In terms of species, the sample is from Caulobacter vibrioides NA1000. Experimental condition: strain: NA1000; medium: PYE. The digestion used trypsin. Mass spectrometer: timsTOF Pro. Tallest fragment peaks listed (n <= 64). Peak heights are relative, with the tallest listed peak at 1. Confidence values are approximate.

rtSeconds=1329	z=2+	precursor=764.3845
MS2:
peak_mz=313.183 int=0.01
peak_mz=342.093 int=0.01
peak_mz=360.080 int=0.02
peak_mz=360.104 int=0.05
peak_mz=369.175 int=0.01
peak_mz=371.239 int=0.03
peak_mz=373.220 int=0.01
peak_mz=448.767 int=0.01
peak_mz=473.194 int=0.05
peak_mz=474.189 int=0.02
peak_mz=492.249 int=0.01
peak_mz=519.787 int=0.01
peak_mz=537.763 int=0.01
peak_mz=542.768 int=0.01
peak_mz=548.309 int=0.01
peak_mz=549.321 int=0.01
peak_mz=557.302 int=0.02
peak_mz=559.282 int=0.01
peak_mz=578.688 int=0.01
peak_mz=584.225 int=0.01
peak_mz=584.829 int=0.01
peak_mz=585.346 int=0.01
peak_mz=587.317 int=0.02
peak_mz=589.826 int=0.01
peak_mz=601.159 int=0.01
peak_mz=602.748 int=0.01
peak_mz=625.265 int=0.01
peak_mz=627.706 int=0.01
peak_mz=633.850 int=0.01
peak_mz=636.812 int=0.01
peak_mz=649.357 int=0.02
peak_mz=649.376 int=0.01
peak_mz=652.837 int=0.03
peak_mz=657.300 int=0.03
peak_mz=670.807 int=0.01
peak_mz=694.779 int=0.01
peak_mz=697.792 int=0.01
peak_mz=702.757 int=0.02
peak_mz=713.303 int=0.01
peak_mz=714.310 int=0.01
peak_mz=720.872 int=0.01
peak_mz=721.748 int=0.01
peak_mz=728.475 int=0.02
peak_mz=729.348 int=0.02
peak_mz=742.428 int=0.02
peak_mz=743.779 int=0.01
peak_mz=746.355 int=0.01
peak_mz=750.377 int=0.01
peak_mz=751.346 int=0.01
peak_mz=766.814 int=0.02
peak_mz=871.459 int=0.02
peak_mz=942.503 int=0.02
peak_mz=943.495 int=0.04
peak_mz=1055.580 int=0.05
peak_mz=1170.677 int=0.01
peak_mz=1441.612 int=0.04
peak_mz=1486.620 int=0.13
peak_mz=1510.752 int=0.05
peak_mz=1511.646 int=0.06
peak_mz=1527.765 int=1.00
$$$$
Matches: {"DDEIIAEGKGEPVR": "99%"}
Modifications: none
Molecular formula: C64H106N18O25
Calculated mass: 1526.7577 Da
Mass error: -2.1 ppm
Matched intensity: 61%
From protein: Dihydroorotase (CCNA_00392, A0A0H3C5S1)
Position in protein: 424-437
Species: Caulobacter vibrioides
Order not shown by the fragments: G8-K9, G10-E11, P12-R14
What each peak is: 342.093 -> b3-H2O+, 360.104 -> b3+, 371.239 -> y3+, 473.194 -> b4+, 519.787 -> y10-NH3++, 557.302 -> y5+, 584.829 -> y11++, 649.357 -> y12++, 657.300 -> b6+, 742.428 -> y7+, 871.459 -> y8+, 942.503 -> y9+, 1055.580 -> y10+, 1527.765 -> precursor+